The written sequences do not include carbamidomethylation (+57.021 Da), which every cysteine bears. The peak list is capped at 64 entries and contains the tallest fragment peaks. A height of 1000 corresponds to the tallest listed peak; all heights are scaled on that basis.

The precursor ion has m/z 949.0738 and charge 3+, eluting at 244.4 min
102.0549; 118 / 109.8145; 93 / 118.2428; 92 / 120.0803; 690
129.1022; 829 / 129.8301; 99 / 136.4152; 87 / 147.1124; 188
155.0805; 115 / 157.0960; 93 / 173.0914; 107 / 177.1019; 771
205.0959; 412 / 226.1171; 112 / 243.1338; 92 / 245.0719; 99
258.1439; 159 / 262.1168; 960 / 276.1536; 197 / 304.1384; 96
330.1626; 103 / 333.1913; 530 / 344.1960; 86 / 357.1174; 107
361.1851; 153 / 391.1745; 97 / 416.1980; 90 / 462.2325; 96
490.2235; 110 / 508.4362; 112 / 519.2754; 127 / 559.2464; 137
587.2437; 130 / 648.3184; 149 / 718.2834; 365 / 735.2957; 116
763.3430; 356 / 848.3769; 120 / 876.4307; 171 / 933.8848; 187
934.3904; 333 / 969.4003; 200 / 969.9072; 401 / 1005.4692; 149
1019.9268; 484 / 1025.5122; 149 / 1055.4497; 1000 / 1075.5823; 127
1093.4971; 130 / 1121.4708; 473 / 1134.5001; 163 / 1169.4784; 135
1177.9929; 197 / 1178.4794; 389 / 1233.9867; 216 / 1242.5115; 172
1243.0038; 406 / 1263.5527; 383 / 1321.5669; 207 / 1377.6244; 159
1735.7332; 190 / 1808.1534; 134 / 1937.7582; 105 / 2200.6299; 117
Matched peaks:
102.0549	imm E
120.0803	imm F
129.1022	y1-H2O
147.1124	y1
155.0805	internal AT-H2O
157.0960	internal GV
173.0914	internal AT
177.1019	a2
205.0959	b2
243.1338	internal LE
258.1439	y2-H2O
262.1168	b3
276.1536	y2
333.1913	a4
361.1851	b4
462.2325	a5
490.2235	b5
519.2754	y4
559.2464	y9-NH3 2+
587.2437	b6-NH3
648.3184	y5
718.2834	b7-NH3
763.3430	y6
876.4307	y7
933.8848	y15 2+
934.3904	y15 2+ iso1
969.4003	y16 2+
969.9072	y16 2+ iso1
1005.4692	y8
1019.9268	y17 2+
1055.4497	y18 2+
1134.5001	y9
1169.4784	y20-NH3 2+
1177.9929	y20 2+
1233.9867	y21-NH3 2+
1242.5115	y21 2+
1243.0038	y21 2+ iso1
1263.5527	y10
1735.7332	y14
Interpretation: GFGVENMATAMDEDLEEELDEKDEK selected as M+1 85%
Elemental formula: C117H182N28O50S2
Calculated mass: 2843.2001 Da
Matched intensity: 77%
Bonds covered: 18 of 24
Protein match: E3 ubiquitin-protein ligase MYCBP2 (MYCBP2, O75592)
Neutral mass: 2844.200 Da (M+1 peak)

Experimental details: Species of origin: Homo sapiens. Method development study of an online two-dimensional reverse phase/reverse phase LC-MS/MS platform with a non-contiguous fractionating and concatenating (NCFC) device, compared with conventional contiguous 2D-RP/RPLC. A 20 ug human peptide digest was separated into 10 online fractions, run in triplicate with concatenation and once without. Digestion protease: trypsin. Peptide fragmentation: HCD.